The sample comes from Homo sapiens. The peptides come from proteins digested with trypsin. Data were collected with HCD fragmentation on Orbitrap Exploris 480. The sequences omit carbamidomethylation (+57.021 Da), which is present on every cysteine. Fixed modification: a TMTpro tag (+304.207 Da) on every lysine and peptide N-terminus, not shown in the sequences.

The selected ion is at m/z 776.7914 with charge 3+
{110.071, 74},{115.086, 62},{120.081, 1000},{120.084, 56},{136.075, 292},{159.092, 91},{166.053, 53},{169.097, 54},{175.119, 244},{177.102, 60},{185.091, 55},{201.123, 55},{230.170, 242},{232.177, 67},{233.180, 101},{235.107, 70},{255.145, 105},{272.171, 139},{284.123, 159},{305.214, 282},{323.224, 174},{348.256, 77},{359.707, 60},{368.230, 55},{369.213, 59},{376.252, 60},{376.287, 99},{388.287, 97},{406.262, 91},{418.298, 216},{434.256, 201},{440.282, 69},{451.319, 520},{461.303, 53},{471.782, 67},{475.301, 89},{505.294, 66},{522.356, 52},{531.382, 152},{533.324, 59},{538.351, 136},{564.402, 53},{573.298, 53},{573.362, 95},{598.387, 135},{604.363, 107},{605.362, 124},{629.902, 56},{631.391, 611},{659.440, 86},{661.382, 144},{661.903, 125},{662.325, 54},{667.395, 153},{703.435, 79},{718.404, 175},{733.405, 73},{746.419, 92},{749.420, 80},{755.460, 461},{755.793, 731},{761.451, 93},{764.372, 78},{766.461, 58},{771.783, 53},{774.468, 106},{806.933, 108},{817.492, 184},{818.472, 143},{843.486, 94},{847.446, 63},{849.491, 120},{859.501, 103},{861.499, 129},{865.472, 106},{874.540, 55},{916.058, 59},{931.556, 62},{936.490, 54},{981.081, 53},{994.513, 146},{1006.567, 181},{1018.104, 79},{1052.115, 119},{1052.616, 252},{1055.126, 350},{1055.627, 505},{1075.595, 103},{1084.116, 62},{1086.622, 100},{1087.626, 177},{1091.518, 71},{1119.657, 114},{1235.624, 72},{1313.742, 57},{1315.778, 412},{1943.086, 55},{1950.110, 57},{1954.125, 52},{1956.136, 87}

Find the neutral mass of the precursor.
2327.352 Da. Working: subtract the proton mass 1.00728 from the m/z, then multiply by 3.

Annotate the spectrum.
175.12 y1
272.17 y2
631.39 y5
746.42 y6
859.50 y7
1006.57 y8
1119.66 y9
1315.78 y11
874.54 y12^2
434.26 b1
605.36 b5^2
661.90 b6^2
849.49 b9^2
255.15 y2-17
368.23 y3-17
406.26 a1
755.46 prec-64^3
120.08 immonium F
305.21 intact tag
755.79 prec-64^3+i

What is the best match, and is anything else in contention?
EM(ox)KPVIFLDVFLPR
Estimated confidence: very strong, 99%
Runners-up: none in contention

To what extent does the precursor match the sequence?
Error in ppm: -2.1 (calculated m/z 776.7930).

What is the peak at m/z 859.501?
What appears at m/z 859.501 is y7, namely the last 7 residues (LDVFLPR), charge 1+.

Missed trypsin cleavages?
Missed sites: 0.

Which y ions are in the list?
y1, y2, y5, y6, y7, y8, y9, y11 and y12.